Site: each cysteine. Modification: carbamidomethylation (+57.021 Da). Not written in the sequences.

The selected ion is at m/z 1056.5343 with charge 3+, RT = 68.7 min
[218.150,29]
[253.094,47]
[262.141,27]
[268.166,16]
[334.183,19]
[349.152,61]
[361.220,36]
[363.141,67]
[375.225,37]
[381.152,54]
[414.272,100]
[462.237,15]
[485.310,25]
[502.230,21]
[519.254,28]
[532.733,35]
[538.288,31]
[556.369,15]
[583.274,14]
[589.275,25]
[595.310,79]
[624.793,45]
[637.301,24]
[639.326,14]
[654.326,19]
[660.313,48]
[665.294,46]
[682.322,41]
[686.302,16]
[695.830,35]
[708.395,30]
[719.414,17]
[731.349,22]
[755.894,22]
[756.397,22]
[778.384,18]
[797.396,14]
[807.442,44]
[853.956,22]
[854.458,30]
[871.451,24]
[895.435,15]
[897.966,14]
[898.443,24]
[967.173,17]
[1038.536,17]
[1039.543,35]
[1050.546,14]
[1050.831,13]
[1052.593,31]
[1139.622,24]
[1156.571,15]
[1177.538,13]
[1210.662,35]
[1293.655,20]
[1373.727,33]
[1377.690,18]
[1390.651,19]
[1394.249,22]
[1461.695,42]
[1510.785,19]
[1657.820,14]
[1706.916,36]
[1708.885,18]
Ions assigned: {"218.150": "y2+ +AK", "414.272": "y4+ +PV", "485.310": "y5+ +A", "719.414": "y7+ +YA", "1052.593": "y10+ +PVH", "1139.622": "y11+ +S", "1210.662": "y12+ +A", "1373.727": "y13+ +Y", "1510.785": "y14+ +H", "755.894": "y14++", "1706.916": "y16+ +PV", "853.956": "y16++", "253.094": "b2+ +HD", "381.152": "b3+ +Q", "686.302": "b6+ +PHA", "532.733": "b9++ +TNY", "1177.538": "b10+ +I", "589.275": "b10++", "624.793": "b11++ +A", "660.313": "b12++ +A", "1390.651": "b13+ +A", "695.830": "b13++", "1461.695": "b14+ +A", "731.349": "b14++", "1657.820": "b16+ +PV", "1156.571": "b22++", "363.141": "b3-H2O+", "268.166": "int(APV)", "462.237": "int(NYIA)", "639.326": "int(PVHYAA)", "756.397": "y14++ M+1", "854.458": "y16++ M+1"}
Leading candidate: HDQPHATNYIAAAAPVHYASPVHYAAPVAK, confident
Mass error: +2.3 ppm
Matched intensity: 54%
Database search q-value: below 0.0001
Observed mass: 3166.581 Da
Order not fixed by the main ion series: H1-D2, P4-A6, T7-Y9, P15-V16, P21-V22, Y24-A25, P27-V28, A29-K30

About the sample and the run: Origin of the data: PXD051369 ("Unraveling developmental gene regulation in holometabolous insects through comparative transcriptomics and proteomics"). The origin of the sample is Bombyx mori. Sample conditions: material: whole animal; time: pupa, day 3 post-pupation; stage: pupa. Proteins were cut into peptides with trypsin. Data were collected with HCD fragmentation on Orbitrap Exploris 480.